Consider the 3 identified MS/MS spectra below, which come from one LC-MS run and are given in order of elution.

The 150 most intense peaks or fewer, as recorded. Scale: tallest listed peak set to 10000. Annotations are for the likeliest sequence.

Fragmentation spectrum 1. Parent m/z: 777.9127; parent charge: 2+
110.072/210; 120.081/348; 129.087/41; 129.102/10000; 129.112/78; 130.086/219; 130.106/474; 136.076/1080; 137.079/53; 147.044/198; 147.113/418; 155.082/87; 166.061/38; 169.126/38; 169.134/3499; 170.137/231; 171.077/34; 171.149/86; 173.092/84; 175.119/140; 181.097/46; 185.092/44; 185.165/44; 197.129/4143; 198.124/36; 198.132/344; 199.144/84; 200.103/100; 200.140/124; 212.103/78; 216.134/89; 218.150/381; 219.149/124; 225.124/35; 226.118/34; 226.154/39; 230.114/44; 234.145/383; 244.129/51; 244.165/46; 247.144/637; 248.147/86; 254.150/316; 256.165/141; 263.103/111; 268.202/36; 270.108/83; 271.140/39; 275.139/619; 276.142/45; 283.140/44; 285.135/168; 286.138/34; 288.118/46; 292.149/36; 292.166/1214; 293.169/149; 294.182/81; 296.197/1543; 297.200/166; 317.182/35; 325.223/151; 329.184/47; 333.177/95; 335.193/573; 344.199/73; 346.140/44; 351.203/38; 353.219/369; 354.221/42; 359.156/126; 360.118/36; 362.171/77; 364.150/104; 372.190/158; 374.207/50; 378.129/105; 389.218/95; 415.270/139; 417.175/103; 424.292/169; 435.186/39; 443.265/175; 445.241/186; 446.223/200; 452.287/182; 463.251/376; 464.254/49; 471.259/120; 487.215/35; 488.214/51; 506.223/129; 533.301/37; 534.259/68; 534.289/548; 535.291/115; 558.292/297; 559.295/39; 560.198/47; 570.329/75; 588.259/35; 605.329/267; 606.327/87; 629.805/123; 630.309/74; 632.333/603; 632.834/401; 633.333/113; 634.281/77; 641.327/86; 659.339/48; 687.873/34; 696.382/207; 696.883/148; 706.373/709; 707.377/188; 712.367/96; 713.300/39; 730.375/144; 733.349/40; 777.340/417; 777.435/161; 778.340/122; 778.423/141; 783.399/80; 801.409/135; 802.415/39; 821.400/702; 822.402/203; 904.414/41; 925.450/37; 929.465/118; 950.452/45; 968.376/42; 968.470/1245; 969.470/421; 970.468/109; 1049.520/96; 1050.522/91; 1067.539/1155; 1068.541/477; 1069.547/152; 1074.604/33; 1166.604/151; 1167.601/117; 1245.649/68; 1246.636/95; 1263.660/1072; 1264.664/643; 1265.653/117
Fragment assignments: 147.113 = y1+ | 234.145 = y2+ | 335.193 = y3+ | 463.251 = y4+ | 534.289 = y5+ | 605.329 = y6+ | 706.373 = y7+ | 821.400 = y8+ | 968.470 = y9+ | 1067.539 = y10+ | 1166.604 = y11+ | 1263.660 = y12+ | 632.333 = y12++ | 696.382 = y13++ | 292.166 = b2+ | 389.218 = b3+ | 129.102 = y1-H2O+ | 130.086 = y1-NH3+ | 216.134 = y2-H2O+ | 317.182 = y3-H2O+ | 445.241 = y4-H2O+ | 446.223 = y4-NH3+ | 950.452 = y9-H2O+ | 1049.520 = y10-H2O+ | 1245.649 = y12-H2O+ | 1246.636 = y12-NH3+ | 687.873 = y13-NH3++ | 275.139 = b2-NH3+ | 372.190 = b3-NH3+ | 471.259 = b4-NH3+ | 570.329 = b5-NH3+ | 226.118 = int(TAA-H2O) | 244.129 = int(TAA) | 270.108 = int(DTA-H2O) | 271.140 = int(AAQ) | 288.118 = int(DTA) | 296.197 = int(PVV) | 325.223 = int(KPV) | 346.140 = int(FDT-H2O) | 359.156 = int(DTAA) | 362.171 = int(VFD) | 364.150 = int(FDT) | 424.292 = int(KPVV) | 435.186 = int(FDTA) | 443.265 = int(PVVF) | 558.292 = int(PVVFD) | 659.339 = int(PVVFDT) | 120.081 = immonium F | 136.076 = immonium Y | 130.106 = y1-H2O+ iso1 | 137.079 = immonium Y iso1 | 276.142 = b2-NH3+ iso1 | 293.169 = b2+ iso1 | 297.200 = int(PVV) iso1 | 464.254 = y4+ iso1 | 535.291 = y5+ iso1 | 559.295 = int(PVVFD) iso1 | 632.834 = y12++ iso1 | 633.333 = y12++ iso2 | 696.883 = y13++ iso1 | 707.377 = y7+ iso1 | 822.402 = y8+ iso1 | 969.470 = y9+ iso1 | 970.468 = y9+ iso2 | 1050.522 = y10-H2O+ iso1 | 1068.541 = y10+ iso1 | 1069.547 = y10+ iso2 | 1167.601 = y11+ iso1 | 1264.664 = y12+ iso1
ID: YKPVVFDTAAQTSK - secure, 99%
Calculated mass: 1553.8090 Da | Share of listed intensity explained: 65% | Bond coverage: 13 of 13

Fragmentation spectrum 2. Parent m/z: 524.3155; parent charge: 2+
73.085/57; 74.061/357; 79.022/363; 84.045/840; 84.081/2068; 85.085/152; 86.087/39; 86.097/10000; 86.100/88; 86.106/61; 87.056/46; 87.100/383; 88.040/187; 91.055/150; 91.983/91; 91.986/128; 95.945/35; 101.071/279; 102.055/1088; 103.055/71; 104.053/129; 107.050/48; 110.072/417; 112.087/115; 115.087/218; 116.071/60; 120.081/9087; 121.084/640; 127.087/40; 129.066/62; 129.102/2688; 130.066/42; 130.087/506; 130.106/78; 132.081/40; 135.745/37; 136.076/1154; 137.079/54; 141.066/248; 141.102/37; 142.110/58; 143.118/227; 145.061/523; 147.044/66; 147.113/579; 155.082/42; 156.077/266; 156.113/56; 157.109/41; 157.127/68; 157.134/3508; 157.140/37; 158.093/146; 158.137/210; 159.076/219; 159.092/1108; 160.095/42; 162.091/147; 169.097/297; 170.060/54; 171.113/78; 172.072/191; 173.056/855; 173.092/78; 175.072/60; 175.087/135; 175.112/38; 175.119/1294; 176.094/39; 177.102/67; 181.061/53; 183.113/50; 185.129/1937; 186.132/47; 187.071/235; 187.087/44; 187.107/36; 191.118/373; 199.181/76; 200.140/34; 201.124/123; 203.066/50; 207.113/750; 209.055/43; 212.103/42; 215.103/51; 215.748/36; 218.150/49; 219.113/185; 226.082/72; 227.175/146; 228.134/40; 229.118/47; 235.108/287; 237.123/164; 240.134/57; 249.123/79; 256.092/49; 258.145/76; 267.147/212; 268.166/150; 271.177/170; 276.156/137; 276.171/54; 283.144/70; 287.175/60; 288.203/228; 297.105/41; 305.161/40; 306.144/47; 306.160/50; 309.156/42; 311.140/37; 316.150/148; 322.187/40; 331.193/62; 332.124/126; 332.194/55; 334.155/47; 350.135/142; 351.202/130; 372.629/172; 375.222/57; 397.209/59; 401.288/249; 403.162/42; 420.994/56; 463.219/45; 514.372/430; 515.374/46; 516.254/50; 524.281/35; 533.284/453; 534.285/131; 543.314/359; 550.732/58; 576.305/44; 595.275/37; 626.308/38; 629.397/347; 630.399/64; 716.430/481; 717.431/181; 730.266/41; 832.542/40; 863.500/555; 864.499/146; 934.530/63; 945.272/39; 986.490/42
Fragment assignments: 175.119 = y1+ | 288.203 = y2+ | 401.288 = y3+ | 514.372 = y4+ | 629.397 = y5+ | 716.430 = y6+ | 863.500 = y7+ | 934.530 = y8+ | 185.129 = b2+ | 157.109 = y1-H2O+ | 158.093 = y1-NH3+ | 271.177 = y2-NH3+ | 157.134 = a2+ | 175.072 = int(SD-CO) | 191.118 = int(AF-CO) | 199.181 = int(LL-CO) | 201.124 = int(DL-CO) | 203.066 = int(SD) | 207.113 = int(FS-CO) | 219.113 = int(AF) | 227.175 = int(LL) | 229.118 = int(DL) | 235.108 = int(FS) | 306.144 = int(AFS) | 316.150 = int(SDL) | 332.124 = int(FSD-H2O) | 350.135 = int(FSD) | 463.219 = int(FSDL) | 86.097 = immonium L/I | 88.040 = immonium D | 112.087 = immonium R-NH3 | 120.081 = immonium F | 121.084 = immonium F iso1 | 158.137 = a2+ iso1 | 186.132 = b2+ iso1 | 515.374 = y4+ iso1 | 630.399 = y5+ iso1 | 717.431 = y6+ iso1 | 864.499 = y7+ iso1
ID: LAFSDLLIR - secure, 99%
Calculated mass: 1046.6124 Da | Share of listed intensity explained: 60% | Bond coverage: 8 of 8

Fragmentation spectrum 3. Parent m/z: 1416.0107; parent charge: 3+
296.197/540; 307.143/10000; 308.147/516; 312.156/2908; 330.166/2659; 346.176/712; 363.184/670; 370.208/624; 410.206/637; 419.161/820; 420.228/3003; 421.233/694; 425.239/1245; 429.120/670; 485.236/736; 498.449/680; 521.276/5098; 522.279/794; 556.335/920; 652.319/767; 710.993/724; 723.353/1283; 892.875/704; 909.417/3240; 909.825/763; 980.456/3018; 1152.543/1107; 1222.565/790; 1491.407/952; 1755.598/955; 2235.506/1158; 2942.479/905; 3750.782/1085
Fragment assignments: 307.143 = y2+ | 420.228 = y3+ | 521.276 = y4+ | 652.319 = y5+ | 723.353 = y6+ | 909.417 = y8+ | 980.456 = y9+ | 1152.543 = y11+ | 330.166 = b3+ | 556.335 = b5+ | 312.156 = b3-H2O+ | 425.239 = b4-H2O+ | 370.208 = int(IANA) | 419.161 = int(TAMD) | 308.147 = y2+ iso1 | 421.233 = y3+ iso1 | 522.279 = y4+ iso1
ID: LESLLNYQQMVMDLTAMDIANASLLDEATAAGEAMTLC(+57.02)K - probable, 90%
Calculated mass: 4245.0023 Da | Share of listed intensity explained: 75% | Bond coverage: 10 of 38

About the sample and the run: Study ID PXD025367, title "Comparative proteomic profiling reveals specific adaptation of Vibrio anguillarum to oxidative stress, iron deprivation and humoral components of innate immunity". The material is from Vibrio anguillarum. The study examines how the fish pathogen Vibrio anguillarum adapts its proteome to conditions mimicking vibriosis: growth phase, oxidative stress, iron limitation and exposure to salmon serum (complement). Cell pellets and secretomes were profiled by label-free proteomics. Proteolysis was carried out with trypsin. The measurements used Q Exactive as the mass spectrometer and HCD for fragmentation.